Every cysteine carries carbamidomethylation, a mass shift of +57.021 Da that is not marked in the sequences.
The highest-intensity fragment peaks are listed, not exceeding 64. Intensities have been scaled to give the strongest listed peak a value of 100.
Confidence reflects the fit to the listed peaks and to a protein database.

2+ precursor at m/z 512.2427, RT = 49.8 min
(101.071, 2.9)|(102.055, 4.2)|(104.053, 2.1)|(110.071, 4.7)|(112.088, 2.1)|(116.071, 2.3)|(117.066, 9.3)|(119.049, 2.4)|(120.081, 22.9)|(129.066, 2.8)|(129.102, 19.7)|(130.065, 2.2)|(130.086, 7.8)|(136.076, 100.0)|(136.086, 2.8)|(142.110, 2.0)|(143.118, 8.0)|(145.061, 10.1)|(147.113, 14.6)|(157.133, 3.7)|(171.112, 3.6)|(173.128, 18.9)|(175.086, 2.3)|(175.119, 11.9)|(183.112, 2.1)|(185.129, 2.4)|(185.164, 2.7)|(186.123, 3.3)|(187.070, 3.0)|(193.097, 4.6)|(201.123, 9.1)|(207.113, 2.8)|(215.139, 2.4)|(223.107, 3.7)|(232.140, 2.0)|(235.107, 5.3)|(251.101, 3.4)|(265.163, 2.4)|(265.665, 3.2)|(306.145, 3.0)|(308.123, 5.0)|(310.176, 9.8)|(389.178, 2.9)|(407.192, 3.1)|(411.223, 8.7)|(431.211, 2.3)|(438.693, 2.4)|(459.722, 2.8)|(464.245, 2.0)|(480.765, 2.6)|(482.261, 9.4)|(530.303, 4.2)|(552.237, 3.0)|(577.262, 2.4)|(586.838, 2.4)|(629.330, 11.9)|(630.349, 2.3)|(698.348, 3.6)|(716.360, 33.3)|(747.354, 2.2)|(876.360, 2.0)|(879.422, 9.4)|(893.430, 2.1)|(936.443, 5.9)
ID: SGYSFATYK (almost certain, 99%)
Mods: none | Theoretical neutral mass: 1022.4709 Da | Share of listed intensity explained: 68% | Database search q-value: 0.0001 | Protein match: Glucose-induced degradation protein 4 homolog (AXG93_698s1150, A0A176VHW5) | Location: 187-195 | Organism: Marchantia polymorpha | Residues the ladder does not order: none
Peaks accounted for: a2 = 117.066, imm. F = 120.081, y1-H2O = 129.102, y1-NH3 = 130.086, imm. Y = 136.076, b2 = 145.061, y1 = 147.113, internal SF-CO = 207.113, internal YS-CO = 223.107, internal SF = 235.107, internal YS = 251.101, internal SFA = 306.145, b3 = 308.123, y2 = 310.176, internal SFAT = 407.192, y3 = 411.223, y7-H2O^2 = 431.211, y8-H2O^2 = 459.722, y4-H2O = 464.245, y4 = 482.261, y5 = 629.330, y6-H2O = 698.348, y6 = 716.360, y7 = 879.422, y8 = 936.443

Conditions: Sample source (organism): Marchantia polymorpha. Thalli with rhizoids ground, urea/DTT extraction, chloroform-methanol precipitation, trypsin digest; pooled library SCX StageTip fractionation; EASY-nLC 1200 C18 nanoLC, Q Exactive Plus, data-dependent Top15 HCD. For digestion, trypsin was used. Acquired on Q Exactive Plus with HCD.